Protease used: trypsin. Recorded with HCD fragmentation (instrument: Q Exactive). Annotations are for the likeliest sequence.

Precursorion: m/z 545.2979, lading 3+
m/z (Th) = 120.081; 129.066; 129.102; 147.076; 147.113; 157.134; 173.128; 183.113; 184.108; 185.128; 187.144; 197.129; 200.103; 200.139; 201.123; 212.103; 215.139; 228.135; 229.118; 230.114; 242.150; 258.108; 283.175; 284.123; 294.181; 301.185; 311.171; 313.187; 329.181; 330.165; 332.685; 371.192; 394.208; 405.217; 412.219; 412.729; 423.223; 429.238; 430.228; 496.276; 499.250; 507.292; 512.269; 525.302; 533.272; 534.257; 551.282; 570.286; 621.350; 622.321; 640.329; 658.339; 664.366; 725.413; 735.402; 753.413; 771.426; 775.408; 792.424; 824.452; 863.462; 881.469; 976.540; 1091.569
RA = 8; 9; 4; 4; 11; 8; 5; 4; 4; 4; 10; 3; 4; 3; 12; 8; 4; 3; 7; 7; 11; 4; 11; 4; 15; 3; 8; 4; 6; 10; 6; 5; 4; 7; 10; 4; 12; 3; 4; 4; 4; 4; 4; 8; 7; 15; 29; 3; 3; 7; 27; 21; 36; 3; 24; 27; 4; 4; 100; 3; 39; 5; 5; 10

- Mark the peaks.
  y1 +K = 147.11; y2 +F = 294.18; y3 +E = 423.22; y4 +Q = 551.28; y5 +I = 664.37; y5++ = 332.69; y6 +A = 735.40; y7 +G = 792.42; y8 +A = 863.46; y9 +L = 976.54; y10 +D = 1091.57; y14++ = 753.41; b2 +AG = 129.07; b3 +T = 230.11; b4 +V = 329.18; b5 +T = 430.23; b7 +ID = 658.34; b8 +L = 771.43; y1-H2O = 129.10; y3-H2O = 405.22; y4-H2O = 533.27; y4-NH3 = 534.26; b3-H2O = 212.10; b4-H2O = 311.17; b5-H2O = 412.22; b6-H2O = 525.30; b7-H2O = 640.33; b9-H2O = 824.45; b10-H2O = 881.47; a4 = 301.19; int. LA-CO = 157.13; int. TV-CO = 173.13; int. TV-H2O = 183.11; int. LA = 185.13; int. TI-CO = 187.14; int. TI-H2O = 197.13; int. AGA = 200.10; int. TV = 201.12; int. TI = 215.14; int. ID = 229.12; int. IQ = 242.15; int. QE = 258.11; int. AIQ = 313.19; int. TID = 330.17; int. IQE = 371.19; F immonium = 120.08

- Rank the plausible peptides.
  AGTVTIDLAGAIQEFK (confidence 99%)

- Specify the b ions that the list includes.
  b2, b3, b4, b5, b7 and b8.